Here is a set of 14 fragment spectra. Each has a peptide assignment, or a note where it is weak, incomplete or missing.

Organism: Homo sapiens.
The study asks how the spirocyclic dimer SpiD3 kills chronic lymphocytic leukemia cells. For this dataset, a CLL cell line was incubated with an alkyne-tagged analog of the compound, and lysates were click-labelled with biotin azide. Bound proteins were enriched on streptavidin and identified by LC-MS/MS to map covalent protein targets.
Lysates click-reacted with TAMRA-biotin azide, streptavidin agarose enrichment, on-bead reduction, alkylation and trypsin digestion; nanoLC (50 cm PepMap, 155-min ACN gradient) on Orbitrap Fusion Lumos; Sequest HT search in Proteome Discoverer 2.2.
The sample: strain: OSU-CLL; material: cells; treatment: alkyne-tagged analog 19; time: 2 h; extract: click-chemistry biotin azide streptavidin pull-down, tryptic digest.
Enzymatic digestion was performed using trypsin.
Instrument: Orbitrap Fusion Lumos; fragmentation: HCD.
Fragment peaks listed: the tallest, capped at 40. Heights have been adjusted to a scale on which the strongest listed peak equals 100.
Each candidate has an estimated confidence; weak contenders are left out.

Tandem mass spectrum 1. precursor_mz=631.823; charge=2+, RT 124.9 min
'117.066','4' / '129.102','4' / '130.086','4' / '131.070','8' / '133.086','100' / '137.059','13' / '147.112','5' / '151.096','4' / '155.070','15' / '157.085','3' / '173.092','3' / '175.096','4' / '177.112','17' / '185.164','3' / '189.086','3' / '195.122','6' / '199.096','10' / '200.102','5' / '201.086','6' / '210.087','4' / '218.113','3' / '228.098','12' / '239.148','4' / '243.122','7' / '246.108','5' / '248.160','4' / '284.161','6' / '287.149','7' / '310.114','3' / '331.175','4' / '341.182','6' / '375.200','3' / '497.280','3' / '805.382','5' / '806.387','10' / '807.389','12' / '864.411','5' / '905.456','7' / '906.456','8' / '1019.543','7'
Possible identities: {"TSGLPANPSPGPAP": 0.80}
Peak assignments:
b2	189.086
a3	218.113
b3-18	228.098
b3	246.108
y3	284.161
y4	341.182
y9	807.389

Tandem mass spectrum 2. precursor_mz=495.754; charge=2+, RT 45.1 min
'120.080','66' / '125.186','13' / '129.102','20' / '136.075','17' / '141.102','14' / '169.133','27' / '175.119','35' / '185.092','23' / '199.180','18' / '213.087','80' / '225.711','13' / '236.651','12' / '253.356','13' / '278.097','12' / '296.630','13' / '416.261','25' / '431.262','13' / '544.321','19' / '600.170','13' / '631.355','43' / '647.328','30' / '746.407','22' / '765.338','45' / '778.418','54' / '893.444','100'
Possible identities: {"PDFSQLQR": 0.99}
Monoisotopic mass: 989.4930 Da
Bond coverage: 6 of 7
Taxon: Homo sapiens
Peak assignments:
immonium F	120.080
y1	175.119
a2	185.092
b2	213.087
y3	416.261
y4	544.321
y5	631.355
y6	778.418
y7	893.444

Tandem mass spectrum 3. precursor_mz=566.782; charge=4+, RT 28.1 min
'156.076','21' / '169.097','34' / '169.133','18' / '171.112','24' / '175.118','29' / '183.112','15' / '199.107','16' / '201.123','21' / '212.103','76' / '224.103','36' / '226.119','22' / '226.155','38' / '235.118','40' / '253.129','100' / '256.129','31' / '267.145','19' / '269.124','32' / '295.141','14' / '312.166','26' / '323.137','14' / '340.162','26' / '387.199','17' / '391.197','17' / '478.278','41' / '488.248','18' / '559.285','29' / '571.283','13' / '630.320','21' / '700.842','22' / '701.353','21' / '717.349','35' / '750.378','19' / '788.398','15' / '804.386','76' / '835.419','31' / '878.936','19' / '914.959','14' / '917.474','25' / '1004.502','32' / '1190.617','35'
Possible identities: {"[+57.0215]-GPGAPASPSASHPQGLDTTPKPH": 0.35}
Peak assignments:
y1	156.076
b2	212.103
internal PGA	226.119
y2-18	235.118
y2	253.129
internal PAS	256.129
b3	269.124
a4	312.166
b4	340.162
y4	478.278
y16(2+)	835.419
y17(2+)	878.936
y11	1190.617

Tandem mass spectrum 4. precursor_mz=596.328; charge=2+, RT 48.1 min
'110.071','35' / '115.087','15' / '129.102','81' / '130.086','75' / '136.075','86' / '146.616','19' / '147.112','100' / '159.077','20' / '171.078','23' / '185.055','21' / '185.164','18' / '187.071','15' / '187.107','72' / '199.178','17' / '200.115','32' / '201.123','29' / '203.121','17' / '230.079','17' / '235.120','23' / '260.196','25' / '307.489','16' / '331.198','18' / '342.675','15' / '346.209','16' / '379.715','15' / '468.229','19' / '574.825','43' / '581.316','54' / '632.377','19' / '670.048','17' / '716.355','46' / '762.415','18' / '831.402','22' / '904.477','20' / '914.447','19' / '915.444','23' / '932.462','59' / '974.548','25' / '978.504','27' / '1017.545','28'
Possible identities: {"[+43.0058]-RPGNIYSTLK": 0.85}
Monoisotopic mass: 1190.6408 Da
Bond coverage: 6 of 9
Taxon: Homo sapiens
Peak assignments:
y1-18	129.102
y1-17	130.086
immonium Y	136.075
y1	147.112
b1	200.115
y2	260.196
b4	468.229
b5	581.316
b7	831.402
b8-18	914.447
b8-17	915.444
b8	932.462
y9-18	974.548

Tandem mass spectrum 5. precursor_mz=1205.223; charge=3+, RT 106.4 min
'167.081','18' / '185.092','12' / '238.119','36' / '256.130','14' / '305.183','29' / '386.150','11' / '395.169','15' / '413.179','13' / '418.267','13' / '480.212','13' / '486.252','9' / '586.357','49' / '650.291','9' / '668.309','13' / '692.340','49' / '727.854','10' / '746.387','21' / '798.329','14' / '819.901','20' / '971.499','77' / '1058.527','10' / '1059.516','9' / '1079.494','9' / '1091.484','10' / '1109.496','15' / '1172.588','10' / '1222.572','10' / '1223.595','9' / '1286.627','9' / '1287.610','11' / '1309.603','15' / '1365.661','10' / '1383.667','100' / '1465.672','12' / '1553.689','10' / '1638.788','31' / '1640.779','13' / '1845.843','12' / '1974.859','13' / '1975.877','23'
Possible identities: no peptide assigned

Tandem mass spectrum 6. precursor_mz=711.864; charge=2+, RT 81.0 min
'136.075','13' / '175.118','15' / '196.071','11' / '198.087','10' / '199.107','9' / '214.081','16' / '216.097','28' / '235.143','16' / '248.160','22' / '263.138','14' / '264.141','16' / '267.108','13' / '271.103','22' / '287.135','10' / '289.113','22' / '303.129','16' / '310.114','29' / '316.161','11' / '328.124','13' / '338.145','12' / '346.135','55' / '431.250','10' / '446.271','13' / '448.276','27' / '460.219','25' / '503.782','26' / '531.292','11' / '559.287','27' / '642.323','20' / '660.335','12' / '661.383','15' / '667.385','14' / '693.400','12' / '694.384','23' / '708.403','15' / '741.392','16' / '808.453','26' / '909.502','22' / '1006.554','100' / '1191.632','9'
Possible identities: {"[+43.0058]-STGGAPTFNVTVTK": 0.90}
Monoisotopic mass: 1421.7151 Da
Bond coverage: 9 of 13
Taxon: Homo sapiens
Peak assignments:
internal TGG-18	198.087
internal PT	199.107
b2-18	214.081
internal TGG	216.097
y2	248.160
b3-18	271.103
internal TGGA	287.135
b3	289.113
b4-18	328.124
b4	346.135
y4-17	431.250
y4	448.276
internal PTFN	460.219
y9(2+)	503.782
internal PTFNV	559.287
internal PTFNVT	660.335
y6	661.383
y7	808.453
y8	909.502
y9	1006.554
y12	1191.632

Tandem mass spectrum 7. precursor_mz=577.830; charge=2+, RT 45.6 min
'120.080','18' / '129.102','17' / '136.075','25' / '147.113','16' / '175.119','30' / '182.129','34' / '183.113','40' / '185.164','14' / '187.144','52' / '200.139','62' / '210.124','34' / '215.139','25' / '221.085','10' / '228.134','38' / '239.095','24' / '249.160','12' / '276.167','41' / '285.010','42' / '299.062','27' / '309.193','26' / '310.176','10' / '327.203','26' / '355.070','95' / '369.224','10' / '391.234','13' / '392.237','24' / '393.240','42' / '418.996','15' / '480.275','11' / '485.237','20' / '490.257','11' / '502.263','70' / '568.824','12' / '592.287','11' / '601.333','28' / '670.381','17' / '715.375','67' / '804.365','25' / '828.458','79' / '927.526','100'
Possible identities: {"QVVLNVPETR": 0.99}
Monoisotopic mass: 1153.6455 Da
Bond coverage: 7 of 9
Taxon: Homo sapiens
Peak assignments:
y1	175.119
a2	200.139
b2-18	210.124
b2	228.134
y2	276.167
b3-18	309.193
b3-17	310.176
b3	327.203
y4-17	485.237
y4	502.263
parent-18(2+)	568.824
y5	601.333
y6	715.375
y7	828.458
y8	927.526

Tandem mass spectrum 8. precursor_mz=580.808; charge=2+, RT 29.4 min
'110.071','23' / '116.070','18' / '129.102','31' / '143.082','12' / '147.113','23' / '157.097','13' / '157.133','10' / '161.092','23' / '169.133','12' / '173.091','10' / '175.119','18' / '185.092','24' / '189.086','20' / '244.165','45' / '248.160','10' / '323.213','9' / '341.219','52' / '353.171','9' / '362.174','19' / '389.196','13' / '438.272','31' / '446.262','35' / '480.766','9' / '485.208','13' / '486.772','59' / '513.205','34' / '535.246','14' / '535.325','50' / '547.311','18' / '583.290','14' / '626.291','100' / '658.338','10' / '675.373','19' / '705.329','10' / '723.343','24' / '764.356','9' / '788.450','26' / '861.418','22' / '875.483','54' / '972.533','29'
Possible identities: {"[+43.0058]-GTSSHLPPPPK": 0.80}
Peak assignments:
immonium H	110.071
y1-18	129.102
y1	147.113
y2	244.165
y3	341.219
b7-18(2+)	353.171
b7(2+)	362.174
y4	438.272
a5	485.208
b5	513.205
y5	535.325
b6	626.291
b7-18	705.329
b7	723.343
Another precursor seems to contribute: STPSLQTPTTK, 2+, precursor 580.81. Ions: b2 189.086, y2 248.160, y4 446.262, y5 547.311, y7 788.450, y8 875.483, y9 972.533

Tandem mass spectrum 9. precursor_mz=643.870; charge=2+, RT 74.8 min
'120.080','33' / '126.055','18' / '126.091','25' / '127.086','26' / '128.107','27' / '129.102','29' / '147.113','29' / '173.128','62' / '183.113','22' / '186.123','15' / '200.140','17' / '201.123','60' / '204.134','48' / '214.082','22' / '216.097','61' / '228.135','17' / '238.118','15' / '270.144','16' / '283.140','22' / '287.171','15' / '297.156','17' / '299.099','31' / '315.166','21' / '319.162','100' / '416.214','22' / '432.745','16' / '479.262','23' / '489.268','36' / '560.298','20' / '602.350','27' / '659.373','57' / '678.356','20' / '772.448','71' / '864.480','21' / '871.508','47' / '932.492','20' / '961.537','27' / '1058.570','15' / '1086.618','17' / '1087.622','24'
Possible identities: {"VTSQVLGLGIN[+0.9840]GK": 0.99}
Monoisotopic mass: 1285.7242 Da
Bond coverage: 9 of 12
Taxon: Homo sapiens
Peak assignments:
y1-18	129.102
y1	147.113
a2	173.128
b2-18	183.113
y2-18	186.123
internal QV-28	200.140
b2	201.123
y2	204.134
internal SQ	216.097
internal QV	228.135
b3-18	270.144
internal SQV-18	297.156
internal SQV	315.166
y3	319.162
b4	416.214
y5	489.268
y6	602.350
y7	659.373
y8	772.448
y11	1086.618

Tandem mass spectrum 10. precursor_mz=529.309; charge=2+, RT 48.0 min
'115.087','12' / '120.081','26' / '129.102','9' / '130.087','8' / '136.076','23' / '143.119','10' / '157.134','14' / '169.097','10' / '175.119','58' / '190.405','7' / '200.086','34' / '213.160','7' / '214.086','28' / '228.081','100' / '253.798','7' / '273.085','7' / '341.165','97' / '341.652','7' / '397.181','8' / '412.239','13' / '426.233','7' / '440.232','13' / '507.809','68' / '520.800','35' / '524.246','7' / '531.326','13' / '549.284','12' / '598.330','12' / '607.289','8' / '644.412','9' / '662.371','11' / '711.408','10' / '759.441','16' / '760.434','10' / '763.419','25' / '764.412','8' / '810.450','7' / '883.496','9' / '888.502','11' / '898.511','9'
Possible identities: {"[+43.0058]-VRDIAIATR": 0.75}
Peak assignments:
a1	115.087
y1	175.119
b3-17	397.181
parent-17(2+)	520.800
y5	531.326
b5	598.330
y6	644.412
b6	711.408
y7	759.441
b8	883.496
y8-17	898.511

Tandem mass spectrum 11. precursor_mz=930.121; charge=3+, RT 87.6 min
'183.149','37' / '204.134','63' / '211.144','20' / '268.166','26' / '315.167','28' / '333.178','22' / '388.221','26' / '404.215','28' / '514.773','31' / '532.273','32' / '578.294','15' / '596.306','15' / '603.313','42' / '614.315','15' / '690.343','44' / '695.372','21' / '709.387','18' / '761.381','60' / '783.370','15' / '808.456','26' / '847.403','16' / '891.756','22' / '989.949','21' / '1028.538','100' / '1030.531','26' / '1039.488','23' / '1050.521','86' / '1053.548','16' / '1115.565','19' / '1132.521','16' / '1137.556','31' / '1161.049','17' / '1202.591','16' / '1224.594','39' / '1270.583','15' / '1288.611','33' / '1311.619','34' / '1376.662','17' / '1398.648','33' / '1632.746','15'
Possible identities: {"QSVSPPYKEPSAYQSSTRSPSPYSR isolated at M+2": 0.50}
Peak assignments:
b3	315.167
b6-18	578.294
b6	596.306
y9	1050.521
y10	1137.556
y11	1224.594
b15-17	1632.746

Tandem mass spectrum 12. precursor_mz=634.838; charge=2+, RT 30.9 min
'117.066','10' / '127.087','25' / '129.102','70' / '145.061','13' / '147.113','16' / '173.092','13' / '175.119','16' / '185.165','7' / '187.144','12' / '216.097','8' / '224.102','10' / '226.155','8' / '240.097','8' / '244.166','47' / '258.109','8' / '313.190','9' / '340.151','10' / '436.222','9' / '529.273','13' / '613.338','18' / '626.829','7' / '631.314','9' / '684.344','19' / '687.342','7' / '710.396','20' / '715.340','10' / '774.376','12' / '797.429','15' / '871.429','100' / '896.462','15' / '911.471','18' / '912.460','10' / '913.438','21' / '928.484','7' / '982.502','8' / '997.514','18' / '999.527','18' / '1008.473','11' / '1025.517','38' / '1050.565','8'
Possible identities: no reliable match

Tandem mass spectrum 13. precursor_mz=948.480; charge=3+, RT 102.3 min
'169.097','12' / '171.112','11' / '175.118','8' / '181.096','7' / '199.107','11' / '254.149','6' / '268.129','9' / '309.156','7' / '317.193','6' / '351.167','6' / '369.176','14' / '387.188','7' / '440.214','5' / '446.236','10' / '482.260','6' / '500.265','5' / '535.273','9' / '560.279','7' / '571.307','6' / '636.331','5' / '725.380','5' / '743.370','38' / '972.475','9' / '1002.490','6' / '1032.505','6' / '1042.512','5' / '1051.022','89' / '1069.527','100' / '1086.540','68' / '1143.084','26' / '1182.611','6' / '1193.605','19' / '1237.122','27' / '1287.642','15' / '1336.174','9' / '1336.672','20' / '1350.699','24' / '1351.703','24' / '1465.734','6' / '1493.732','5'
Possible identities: unassigned

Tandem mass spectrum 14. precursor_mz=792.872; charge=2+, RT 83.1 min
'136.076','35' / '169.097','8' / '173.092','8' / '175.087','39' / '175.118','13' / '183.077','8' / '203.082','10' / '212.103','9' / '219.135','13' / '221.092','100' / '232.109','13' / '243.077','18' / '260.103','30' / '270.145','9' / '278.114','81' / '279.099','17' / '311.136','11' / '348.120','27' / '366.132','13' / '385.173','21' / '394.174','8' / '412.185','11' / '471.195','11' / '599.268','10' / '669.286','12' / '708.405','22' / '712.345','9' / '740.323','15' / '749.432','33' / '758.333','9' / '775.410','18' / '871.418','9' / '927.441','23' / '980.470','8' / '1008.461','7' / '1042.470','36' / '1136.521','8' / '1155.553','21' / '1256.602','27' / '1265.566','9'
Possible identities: {"EAQTLDSQIQETSI + a sodium ion in place of a proton (+21.982 Da) (site open)": 0.90}
Taxon: Homo sapiens
Peak assignments:
a2	173.092
b2-18	183.077
y2	219.135
b3-18	311.136
b4-18	412.185
y5	599.268
y6	712.345
y8	927.441
y9	1042.470
y10	1155.553
y11	1256.602
b11	1265.566